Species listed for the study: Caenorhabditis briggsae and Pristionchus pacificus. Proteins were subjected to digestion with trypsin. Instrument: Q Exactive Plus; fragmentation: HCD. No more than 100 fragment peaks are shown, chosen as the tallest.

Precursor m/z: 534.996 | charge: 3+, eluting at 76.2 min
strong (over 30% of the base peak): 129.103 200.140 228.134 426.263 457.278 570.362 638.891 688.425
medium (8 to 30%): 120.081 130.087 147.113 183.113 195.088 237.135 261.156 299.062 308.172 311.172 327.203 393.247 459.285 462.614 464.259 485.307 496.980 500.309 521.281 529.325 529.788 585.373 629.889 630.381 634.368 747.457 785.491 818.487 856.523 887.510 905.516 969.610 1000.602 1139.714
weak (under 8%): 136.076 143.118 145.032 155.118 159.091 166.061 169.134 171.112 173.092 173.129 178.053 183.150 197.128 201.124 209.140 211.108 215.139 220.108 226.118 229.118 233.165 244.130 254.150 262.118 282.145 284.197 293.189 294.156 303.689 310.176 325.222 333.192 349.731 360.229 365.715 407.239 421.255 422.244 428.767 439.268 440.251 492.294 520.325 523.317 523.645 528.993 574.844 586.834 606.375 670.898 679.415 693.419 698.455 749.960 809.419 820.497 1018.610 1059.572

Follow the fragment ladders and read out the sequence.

Neutral mass 1601.966 Da (precursor m/z 534.996, 3+).

y ions: C-terminus first, starting mass water plus a proton (19.018):
y1 147.113: +128.095 = K
y2 261.156: +114.043 = N
y4 457.278: +196.122 = a gap consistent with P + V
y5 585.373: +128.095 = K
y6 698.455: +113.082 = L/I
y7 785.491: +87.036 = S
y8 856.523: +71.032 = A
y9 969.610: +113.087 = L/I
y11 1139.714: +170.104 = a gap consistent with A + V, or G + L/I
From the final y ion to the whole peptide (MH+): 463.26 = an open gap

From a start of one proton (1.007), the b ions read from the N-terminal end:
b2 228.134: +227.127 = a gap consistent with A + R, or L/I + N, or Q + V
b3 327.203: +99.069 = V
b4 464.259: +137.056 = H
b5 521.281: +57.022 = G
b6 634.368: +113.087 = L/I
b7 747.457: +113.089 = L/I
b8 818.487: +71.030 = A
b9 905.516: +87.029 = S
b10 1018.610: +113.094 = L/I

Together the steps give <gap 227.127>VHGLLASLK<gap 196.122>NK, with each open stretch written as its mass. Read L as L or I.

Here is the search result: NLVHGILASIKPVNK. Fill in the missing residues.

NL weighs 227.127, for the gap of 227.127.
PV weighs 196.121, for the gap of 196.122.
Whole peptide: calculated 1601.962 Da, measured 1601.966.

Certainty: high
Annotated peaks:
- 129.10: y1-18
- 130.09: y1-17
- 143.12: int(GI-28)
- 147.11: y1
- 169.13: int(PV-28)
- 171.11: int(GI)
- 173.13: int(SI-28)
- 183.11: int(SI-18)
- 195.09: int(HG)
- 197.13: int(PV)
- 200.14: a2
- 201.12: int(SI)
- 209.14: int(VH-28)
- 211.11: b2-17
- 228.13: b2
- 237.14: int(VH)
- 244.13: y2-17
- 261.16: y2
- 284.20: int(GIL)
- 293.19: y5(2+)
- 294.16: int(VHG)
- 308.17: int(HGI)
- 310.18: b3-17
- 311.17: int(PVN)
- 325.22: int(KPV)
- 327.20: b3
- 349.73: y6(2+)
- 365.72: b7-17(2+)
- 393.25: y7(2+)
- 407.24: int(LVHG)
- 421.26: int(HGIL)
- 426.26: y12(3+)
- 428.77: y8(2+)
- 439.27: y4-18
- 440.25: y4-17
- 457.28: y4
- 459.29: y13(3+)
- 464.26: b4
- 485.31: y9(2+)
- 496.98: y14(3+)
- 521.28: b5
- 528.99: precursor-18(3+)
- 529.33: precursor-17(3+)
- 570.36: y11(2+)
- 585.37: y5
- 606.38: a6
- 629.89: y12-18(2+)
- 630.38: y12-17(2+)
- 634.37: b6
- 638.89: y12(2+)
- 679.42: y13-18(2+)
- 688.43: y13(2+)
- 698.46: y6
- 747.46: b7
- 785.49: y7
- 818.49: b8
- 856.52: y8
- 887.51: b9-18
- 905.52: b9
- 969.61: y9
- 1000.60: b10-18
- 1018.61: b10
- 1139.71: y11